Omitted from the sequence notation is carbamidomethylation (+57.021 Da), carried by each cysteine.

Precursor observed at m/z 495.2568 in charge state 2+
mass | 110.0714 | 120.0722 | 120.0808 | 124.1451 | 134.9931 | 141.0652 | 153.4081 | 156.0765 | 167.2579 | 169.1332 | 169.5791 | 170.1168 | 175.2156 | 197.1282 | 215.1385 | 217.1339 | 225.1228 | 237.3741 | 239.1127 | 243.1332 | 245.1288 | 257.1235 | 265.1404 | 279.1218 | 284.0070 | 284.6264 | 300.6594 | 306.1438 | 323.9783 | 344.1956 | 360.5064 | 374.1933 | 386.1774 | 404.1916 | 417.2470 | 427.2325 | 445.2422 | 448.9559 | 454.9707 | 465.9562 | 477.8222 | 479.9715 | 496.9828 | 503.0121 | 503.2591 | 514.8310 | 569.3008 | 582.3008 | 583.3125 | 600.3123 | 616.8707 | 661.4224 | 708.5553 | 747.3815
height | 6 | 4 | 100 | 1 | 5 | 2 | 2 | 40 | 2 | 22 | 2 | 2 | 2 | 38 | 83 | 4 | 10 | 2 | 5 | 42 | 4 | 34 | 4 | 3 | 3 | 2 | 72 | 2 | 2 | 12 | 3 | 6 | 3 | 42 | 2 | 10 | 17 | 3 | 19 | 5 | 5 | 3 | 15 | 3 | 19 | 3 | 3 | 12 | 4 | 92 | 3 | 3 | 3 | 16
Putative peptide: ELFPVFTH
Match confidence: firm
Modifications: none
Formula: C49H68N10O12
Calculated monoisotopic mass: 988.5018 Da
Intensity explained: 84%
Source protein: Bombesin receptor-activated protein C6orf89 (C6orf89, Q6UWU4)
Interpreted peaks: y1 +H at 156.08, y2 +T at 257.12, y3 +F at 404.19, y4 +V at 503.26, y5 +P at 600.31, y5++ at 300.66, y6 +F at 747.38, y6++ at 374.19, b2 +EL at 243.13, y2-H2O at 239.11, y3-H2O at 386.18, y5-H2O at 582.30, b2-H2O at 225.12, a2 at 215.14, internal PV-CO at 169.13, internal PV at 197.13, internal FP-CO at 217.13, internal FP at 245.13, internal FPV at 344.20, internal PVFT at 445.24, immonium H at 110.07, immonium F at 120.08

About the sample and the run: Origin (species): Homo sapiens. The data were collected using HCD fragmentation.